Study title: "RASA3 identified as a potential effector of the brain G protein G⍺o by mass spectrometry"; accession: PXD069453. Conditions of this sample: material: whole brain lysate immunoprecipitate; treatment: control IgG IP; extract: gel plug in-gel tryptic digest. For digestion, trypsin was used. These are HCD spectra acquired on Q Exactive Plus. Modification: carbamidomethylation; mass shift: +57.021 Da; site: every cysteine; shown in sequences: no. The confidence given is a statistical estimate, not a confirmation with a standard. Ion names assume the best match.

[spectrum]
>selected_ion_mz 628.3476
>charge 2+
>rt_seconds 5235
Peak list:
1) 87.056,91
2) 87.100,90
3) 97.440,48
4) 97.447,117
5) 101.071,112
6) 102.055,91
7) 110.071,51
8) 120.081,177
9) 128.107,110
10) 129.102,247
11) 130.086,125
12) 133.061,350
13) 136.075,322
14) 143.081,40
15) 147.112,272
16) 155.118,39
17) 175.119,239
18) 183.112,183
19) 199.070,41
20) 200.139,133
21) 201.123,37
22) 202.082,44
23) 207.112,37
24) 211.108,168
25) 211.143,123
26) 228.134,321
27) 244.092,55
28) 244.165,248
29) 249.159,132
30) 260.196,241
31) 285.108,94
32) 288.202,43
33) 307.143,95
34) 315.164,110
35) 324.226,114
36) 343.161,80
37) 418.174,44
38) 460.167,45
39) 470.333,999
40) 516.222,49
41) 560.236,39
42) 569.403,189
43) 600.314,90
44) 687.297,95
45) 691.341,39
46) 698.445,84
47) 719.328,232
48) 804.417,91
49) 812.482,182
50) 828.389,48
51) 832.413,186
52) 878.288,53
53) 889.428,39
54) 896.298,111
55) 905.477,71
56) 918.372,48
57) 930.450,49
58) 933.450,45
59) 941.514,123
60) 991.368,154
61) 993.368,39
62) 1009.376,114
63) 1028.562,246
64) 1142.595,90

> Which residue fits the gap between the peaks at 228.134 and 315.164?
The gap amounts to 87.030; the matching residue is serine (S) at residue mass 87.032.

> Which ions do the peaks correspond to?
{"y1 +K": 147.112, "y2 +L": 260.196, "y4 +PI": 470.333, "y5 +V": 569.403, "y6 +E": 698.445, "y7 +N": 812.482, "y8 +E": 941.514, "y9 +S": 1028.562, "y10 +N": 1142.595, "b2 +IN": 228.134, "b3 +S": 315.164, "b6 +ENE": 687.297, "y1-H2O": 129.102, "y1-NH3": 130.086, "b2-NH3": 211.108, "a2": 200.139, "NS internal": 202.082, "PI internal": 211.143, "EN internal": 244.092, "PIL internal": 324.226, "NEV internal": 343.161, "SENE internal": 460.167, "immonium N": 87.056, "immonium E": 102.055}

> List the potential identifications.
INSENEVPILK
How sure: almost certain, 99%

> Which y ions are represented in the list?
y1, y2, y4, y5, y6, y7, y8, y9 and y10.